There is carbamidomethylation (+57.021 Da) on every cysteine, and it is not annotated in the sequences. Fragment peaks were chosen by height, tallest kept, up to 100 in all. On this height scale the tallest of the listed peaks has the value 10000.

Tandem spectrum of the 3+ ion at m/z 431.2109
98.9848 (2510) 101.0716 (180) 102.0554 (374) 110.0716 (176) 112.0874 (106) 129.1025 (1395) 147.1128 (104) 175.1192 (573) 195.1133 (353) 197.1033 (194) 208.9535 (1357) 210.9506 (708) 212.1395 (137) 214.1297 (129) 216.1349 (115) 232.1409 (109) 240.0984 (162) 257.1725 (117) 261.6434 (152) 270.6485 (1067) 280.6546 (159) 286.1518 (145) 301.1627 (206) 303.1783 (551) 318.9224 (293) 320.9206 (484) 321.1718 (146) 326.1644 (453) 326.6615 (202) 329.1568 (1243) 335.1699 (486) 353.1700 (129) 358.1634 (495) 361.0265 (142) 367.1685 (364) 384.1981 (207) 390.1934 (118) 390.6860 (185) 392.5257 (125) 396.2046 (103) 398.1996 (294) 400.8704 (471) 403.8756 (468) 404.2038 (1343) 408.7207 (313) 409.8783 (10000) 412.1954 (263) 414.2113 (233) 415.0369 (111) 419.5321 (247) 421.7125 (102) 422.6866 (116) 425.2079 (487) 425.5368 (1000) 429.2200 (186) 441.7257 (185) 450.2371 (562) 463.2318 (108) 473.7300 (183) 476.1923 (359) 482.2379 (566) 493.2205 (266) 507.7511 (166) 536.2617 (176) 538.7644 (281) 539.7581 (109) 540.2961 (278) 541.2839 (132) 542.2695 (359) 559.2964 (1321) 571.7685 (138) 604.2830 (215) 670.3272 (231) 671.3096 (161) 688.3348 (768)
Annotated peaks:
175.1192 y1 +R
303.1783 y2 +Q
559.2964 y4 +QQ
688.3348 y5 +E
408.7207 y6^2 +K
482.2379 y7^2 +M(ox)
214.1297 b2 +GR
329.1568 b3 +D
476.1923 b4 +M(ox)
604.2830 b5 +K
367.1685 b6^2 +E
286.1518 y2-NH3
414.2113 y3-NH3
541.2839 y4-H2O
542.2695 y4-NH3
670.3272 y5-H2O
671.3096 y5-NH3
450.2371 y7-CH4SO^2
473.7300 y7-NH3^2
197.1033 b2-NH3
412.1954 b4-CH4SO
358.1634 b6-H2O^2
422.6866 b7-NH3^2
301.1627 a3
409.8783 p-CH4SO^3
425.2079 p-H2O^3
425.5368 p-NH3^3
101.0716 imm. Q
102.0554 imm. E
112.0874 imm. R-NH3
Possible identities:
1) GRDM(ox)KEQQQR | 99%
Mods: oxidation on M4
Elemental formula: C49H86N20O19S
Monoisotopic mass: 1290.6099 Da
Precursor mass error: +0.8 ppm
Intensity explained: 57%
Bond coverage: 7 of 9
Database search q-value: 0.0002
Organism: Saccharomyces cerevisiae
Order not shown by the fragments: G1-R2

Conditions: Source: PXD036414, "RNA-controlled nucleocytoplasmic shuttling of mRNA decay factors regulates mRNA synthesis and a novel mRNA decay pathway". The specimen is from Saccharomyces cerevisiae. Conditions of this sample: treatment: anti-FLAG pull-down (bait Xrn1-FLAG); extract: SDS-PAGE in-gel tryptic digest. Protease for the digest: trypsin. The instrument was Q Exactive, and the fragmentation method was HCD.